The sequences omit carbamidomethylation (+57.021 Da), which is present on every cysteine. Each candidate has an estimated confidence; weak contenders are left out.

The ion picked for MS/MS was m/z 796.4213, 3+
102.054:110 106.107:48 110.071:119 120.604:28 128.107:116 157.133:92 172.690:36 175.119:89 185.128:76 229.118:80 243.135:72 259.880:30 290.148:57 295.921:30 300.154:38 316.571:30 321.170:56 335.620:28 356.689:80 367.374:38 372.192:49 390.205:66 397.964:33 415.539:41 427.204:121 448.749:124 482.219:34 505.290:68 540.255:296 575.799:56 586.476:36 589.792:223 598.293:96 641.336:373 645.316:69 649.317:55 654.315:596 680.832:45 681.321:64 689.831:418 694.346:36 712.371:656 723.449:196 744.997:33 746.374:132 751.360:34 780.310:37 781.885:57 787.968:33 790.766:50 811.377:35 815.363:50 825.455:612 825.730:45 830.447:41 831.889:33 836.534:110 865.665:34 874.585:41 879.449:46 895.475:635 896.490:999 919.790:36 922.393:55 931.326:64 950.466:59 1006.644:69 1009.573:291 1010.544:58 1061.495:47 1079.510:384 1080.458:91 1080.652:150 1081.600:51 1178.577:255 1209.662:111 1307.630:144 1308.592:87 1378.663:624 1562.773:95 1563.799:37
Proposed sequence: [+42.0106]-LSFAHPPSAEVEAIALATLHDR (prob. 90%)
Modified residues: acetylation on the N-terminus
Monoisotopic mass: 2386.2281 Da
Mass error: +5.8 ppm
Share of listed intensity explained: 80%
Bond coverage: 15 of 21
Taxon: Homo sapiens
Observed mass: 2386.242 Da
Order taken from the database: L1-S2, A4-H5, P6-A9, T18-L19
Fragment annotation: 896.490 is y8 | 712.371 is y6 | 895.475 is y17++ | 1378.663 is b13 | 825.455 is y7 | 654.315 is b12++ | 689.831 is b13++ | 1079.510 is b10 | 641.336 is y5 | 540.255 is b10++ | 1009.573 is y9 | 1178.577 is b11 | 589.792 is b11++ | 1307.630 is b12 | 746.374 is b14++ | 448.749 is y8++ | 427.204 is y3 | 110.071 is imm. H | 128.107 is a1 | 1209.662 is y11 | 102.054 is imm. E | 598.293 is b5 | 1562.773 is b15 | 157.133 is internal-AI-CO | 175.119 is y1 | 356.689 is y6++ | 229.118 is internal-EV | 185.128 is internal-AI | 243.135 is b2 | 645.316 is b12-H2O++ | 505.290 is y9++ | 390.205 is b3 | 950.466 is b9 | 290.148 is y2 | 781.885 is b15++ | 321.170 is y5++ | 372.192 is b3-H2O | 1061.495 is b10-H2O | 680.832 is b13-H2O++ | 300.154 is internal-AEV | 482.219 is internal-PPSAE

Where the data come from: Origin (species): Homo sapiens. Protease: trypsin. Spectra were acquired by HCD fragmentation.